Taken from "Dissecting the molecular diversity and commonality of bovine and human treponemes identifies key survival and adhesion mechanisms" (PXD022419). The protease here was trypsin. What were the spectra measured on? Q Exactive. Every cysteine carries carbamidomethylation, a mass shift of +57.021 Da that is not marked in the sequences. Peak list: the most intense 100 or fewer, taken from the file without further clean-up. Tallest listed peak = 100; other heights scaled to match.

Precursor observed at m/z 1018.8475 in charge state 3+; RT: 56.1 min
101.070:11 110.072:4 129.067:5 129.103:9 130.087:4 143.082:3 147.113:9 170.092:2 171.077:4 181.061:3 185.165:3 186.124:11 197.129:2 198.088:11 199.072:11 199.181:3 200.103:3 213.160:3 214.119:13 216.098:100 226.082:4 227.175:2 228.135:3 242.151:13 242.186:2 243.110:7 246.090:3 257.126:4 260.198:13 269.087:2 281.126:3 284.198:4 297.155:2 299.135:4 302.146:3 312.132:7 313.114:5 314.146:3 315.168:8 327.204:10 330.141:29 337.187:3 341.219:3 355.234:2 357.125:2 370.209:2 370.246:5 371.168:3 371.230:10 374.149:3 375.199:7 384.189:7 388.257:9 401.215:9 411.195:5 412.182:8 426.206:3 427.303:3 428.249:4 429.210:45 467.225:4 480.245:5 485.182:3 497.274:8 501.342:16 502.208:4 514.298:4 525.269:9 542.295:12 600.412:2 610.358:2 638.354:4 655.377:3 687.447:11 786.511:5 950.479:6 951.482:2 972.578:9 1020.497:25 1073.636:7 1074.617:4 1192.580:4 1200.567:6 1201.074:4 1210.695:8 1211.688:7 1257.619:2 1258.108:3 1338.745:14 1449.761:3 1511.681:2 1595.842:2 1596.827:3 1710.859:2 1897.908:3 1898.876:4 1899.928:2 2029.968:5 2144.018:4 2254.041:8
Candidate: NTNVLLGAQNMSTDEQGAHTGEVSVLQLK
Confidence: 99%
Mods: none | Monoisotopic mass: 3053.5088 Da | Error: +3.9 ppm | Bonds covered: 20 of 28 | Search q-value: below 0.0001 | Stretches of unproven order: N1-T2, G7-Q9, M11-T13, E15-Q16, G17-A18, G21-E22
Ion assignments: y1 at 147.113 | y2 at 260.198 | y3 at 388.257 | y4 at 501.342 | y5 at 600.412 | y6 at 687.447 | y7 at 786.511 | y9 at 972.578 | y10 at 1073.636 | y11 at 1210.695 | y13 at 1338.745 | y15 at 1595.842 | y16 at 1710.859 | y19 at 2029.968 | y20 at 2144.018 | y23 2+ at 1200.567 | b2 at 216.098 | b3 at 330.141 | b4 at 429.210 | b5 at 542.295 | b6 at 655.377 | y1-H2O at 129.103 | y1-NH3 at 130.087 | y2-H2O at 242.186 | y3-H2O at 370.246 | y3-NH3 at 371.230 | y14-NH3 at 1449.761 | b2-H2O at 198.088 | b2-NH3 at 199.072 | b3-H2O at 312.132 | b3-NH3 at 313.114 | b4-H2O at 411.195 | b4-NH3 at 412.182 | b5-NH3 at 525.269 | b6-NH3 at 638.354 | a3 at 302.146 | a4 at 401.215 | a5 at 514.298 | int GA at 129.067 | int VL-CO at 185.165 | int NV-CO at 186.124 | int LL-CO at 199.181 | int AQ at 200.103 | int VL at 213.160 | int NV at 214.119 | int LL at 227.175 | int LQ at 242.151 | int QN at 243.110 | int NM at 246.090 | int GAQ at 257.126 | int LLG at 284.198 | int TNV-H2O at 297.155 | int AQN at 314.146 | int TNV at 315.168 | int NVL at 327.204 | int VLQ at 341.219 | int LQL at 355.234 | int LGAQ at 370.209 | int GAQN at 371.168 | int QNM at 374.149 | int TNVL at 428.249 | imm. Q at 101.070 | imm. H at 110.072 | y23 2+ M+1 at 1201.074 | y11 M+1 at 1211.688